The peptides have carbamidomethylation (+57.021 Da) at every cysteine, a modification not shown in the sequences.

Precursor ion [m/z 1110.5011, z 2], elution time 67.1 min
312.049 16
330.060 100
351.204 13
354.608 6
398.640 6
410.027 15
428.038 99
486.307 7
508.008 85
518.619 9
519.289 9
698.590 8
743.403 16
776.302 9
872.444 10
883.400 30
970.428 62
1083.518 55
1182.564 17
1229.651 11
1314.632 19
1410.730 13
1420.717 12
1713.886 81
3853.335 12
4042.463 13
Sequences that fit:
  SFESNQDVMVLSPDSDFFR, 60%
What each peak is: 883.400 is y7, 970.428 is y8, 1083.518 is y9, 1182.564 is y10

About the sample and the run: Runs appear to be phosphoproteomic analyses (HAMMOC phosphopeptide enrichment) of Klebsiella pneumoniae and a magA-related sample. Digestion was done with trypsin.